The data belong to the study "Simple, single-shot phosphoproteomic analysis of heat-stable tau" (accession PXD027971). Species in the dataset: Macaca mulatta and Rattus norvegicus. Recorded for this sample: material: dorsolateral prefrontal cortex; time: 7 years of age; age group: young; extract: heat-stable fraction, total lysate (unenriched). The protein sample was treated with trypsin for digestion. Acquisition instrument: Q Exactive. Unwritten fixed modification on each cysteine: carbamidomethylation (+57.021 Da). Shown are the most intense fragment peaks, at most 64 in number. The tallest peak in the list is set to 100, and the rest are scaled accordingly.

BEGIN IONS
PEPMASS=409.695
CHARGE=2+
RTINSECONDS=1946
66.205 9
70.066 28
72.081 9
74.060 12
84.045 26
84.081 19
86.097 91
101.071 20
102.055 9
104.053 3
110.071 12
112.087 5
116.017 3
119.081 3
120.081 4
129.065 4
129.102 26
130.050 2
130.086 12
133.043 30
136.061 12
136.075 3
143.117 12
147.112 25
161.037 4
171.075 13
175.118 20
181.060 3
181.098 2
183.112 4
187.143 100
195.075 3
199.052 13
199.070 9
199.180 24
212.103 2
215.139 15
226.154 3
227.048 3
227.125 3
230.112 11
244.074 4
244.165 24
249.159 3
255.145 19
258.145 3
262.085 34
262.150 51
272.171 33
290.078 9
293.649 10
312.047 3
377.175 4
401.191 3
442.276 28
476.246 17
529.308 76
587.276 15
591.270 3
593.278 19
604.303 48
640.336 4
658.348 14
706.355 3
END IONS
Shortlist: {"CESGLPR": "99%"}
Mods: only the fixed ones | Calculated mass: 817.3752 Da | Share of listed intensity explained: 41% | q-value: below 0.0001 | Precursor neutral mass: 817.375 Da | Residues whose order the peaks leave open: G4-L5
Assigned peaks:
m/z 70.07: imm(P)
m/z 84.05: imm(E-H2O)
m/z 86.10: imm(L/I)
m/z 102.06: imm(E)
m/z 112.09: imm(R-NH3)
m/z 133.04: a1
m/z 175.12: y1
m/z 255.15: y2-NH3
m/z 258.15: int. SGL
m/z 262.09: a2
m/z 272.17: y2
m/z 290.08: b2
m/z 442.28: y4
m/z 529.31: y5
m/z 640.34: y6-H2O
m/z 658.35: y6